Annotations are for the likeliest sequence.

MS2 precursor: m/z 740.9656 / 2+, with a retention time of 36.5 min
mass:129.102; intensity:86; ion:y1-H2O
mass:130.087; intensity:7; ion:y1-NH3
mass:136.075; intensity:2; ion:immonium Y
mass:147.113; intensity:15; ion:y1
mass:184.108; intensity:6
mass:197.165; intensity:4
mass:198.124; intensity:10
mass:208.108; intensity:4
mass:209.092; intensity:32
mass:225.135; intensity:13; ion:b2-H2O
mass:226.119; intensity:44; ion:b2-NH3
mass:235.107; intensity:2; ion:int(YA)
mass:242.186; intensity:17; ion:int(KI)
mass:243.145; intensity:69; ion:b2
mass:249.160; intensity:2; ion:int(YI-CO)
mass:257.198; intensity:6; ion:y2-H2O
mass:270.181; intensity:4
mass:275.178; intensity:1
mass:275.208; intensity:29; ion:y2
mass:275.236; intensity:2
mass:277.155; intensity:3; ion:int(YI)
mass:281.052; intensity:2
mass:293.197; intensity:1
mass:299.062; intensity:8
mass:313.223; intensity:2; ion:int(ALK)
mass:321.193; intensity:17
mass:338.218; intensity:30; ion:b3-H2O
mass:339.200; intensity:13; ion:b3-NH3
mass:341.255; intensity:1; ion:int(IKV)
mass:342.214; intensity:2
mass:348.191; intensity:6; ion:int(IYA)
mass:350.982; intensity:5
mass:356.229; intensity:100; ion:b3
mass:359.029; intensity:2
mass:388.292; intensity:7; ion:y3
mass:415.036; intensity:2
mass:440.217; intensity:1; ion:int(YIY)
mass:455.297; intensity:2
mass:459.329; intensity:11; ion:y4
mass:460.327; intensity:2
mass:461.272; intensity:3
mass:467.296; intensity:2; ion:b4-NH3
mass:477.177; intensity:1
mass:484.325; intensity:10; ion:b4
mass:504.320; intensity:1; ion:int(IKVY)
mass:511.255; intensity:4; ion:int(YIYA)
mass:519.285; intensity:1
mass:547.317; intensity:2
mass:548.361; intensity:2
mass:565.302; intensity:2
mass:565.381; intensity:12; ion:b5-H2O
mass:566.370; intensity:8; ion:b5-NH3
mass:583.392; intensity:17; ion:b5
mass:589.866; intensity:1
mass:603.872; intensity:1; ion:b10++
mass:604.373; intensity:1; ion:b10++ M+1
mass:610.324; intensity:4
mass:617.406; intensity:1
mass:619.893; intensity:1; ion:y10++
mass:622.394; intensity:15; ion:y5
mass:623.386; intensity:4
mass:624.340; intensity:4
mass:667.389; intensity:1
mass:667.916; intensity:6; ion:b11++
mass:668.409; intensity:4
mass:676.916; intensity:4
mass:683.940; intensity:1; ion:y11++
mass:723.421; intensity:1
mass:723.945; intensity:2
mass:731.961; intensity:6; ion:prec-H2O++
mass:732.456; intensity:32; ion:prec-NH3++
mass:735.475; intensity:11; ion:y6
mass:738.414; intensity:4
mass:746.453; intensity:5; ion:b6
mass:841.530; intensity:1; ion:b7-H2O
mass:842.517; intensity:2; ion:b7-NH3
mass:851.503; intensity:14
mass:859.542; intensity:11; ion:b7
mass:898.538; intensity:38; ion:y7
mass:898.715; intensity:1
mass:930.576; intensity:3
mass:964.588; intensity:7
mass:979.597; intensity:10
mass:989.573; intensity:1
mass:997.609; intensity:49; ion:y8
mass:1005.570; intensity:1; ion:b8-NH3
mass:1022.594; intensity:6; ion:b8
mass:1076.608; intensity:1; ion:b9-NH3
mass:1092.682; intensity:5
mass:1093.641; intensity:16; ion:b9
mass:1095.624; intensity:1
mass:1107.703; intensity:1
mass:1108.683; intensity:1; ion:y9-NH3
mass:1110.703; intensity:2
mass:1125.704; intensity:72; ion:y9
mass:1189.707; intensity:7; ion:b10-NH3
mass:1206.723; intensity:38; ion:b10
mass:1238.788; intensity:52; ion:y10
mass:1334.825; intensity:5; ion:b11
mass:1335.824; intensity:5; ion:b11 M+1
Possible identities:
1. NKIKVYIYALKK [very strong]
Error: -0.7 ppm; Cleavages seen: 11 of 11; Protein: Exostosin-2 (EXT2, Q93063); Order not fixed by the main ion series: none

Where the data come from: Sampled organism(s): Homo sapiens. The sample was digested using trypsin. These are HCD spectra.